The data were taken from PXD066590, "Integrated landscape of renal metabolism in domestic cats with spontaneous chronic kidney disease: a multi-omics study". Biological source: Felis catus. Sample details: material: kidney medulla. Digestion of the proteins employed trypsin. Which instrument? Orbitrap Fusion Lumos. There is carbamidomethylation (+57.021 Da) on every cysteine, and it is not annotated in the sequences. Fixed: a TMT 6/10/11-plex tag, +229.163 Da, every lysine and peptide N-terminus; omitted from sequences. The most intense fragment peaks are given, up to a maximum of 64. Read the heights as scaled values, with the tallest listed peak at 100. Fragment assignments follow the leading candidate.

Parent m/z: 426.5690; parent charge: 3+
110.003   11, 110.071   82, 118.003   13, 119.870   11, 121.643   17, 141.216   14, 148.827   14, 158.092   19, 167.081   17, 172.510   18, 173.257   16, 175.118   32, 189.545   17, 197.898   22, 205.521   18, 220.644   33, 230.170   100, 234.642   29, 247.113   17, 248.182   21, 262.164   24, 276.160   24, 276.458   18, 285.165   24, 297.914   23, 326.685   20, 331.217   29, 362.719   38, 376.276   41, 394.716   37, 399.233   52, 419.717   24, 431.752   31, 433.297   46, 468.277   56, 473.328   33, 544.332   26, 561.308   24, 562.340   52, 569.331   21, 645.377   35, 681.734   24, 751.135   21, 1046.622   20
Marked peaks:
| m/z | ion |
|---|---|
| 230.170 | cleaved tag |
| 110.071 | imm. H |
| 468.277 | b_2 |
| 562.340 | y_3 |
| 433.297 | y_2 |
| 376.276 | y_1 |
| 645.377 | y_4-CH4SO |
| 234.642 | b_2^2 |
| 331.217 | b_1 |
| 544.332 | y_3-H2O |
| 285.165 | b_3^2 |
| 276.160 | b_3-H2O^2 |
Matches:
1) THTM(ox)EGK (high, 99%)
Molecular formula: C48[13C]8H94N12[15N]2O17S | Calculated mass: 1276.6851 Da | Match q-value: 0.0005 | Measured neutral mass: 1276.685 Da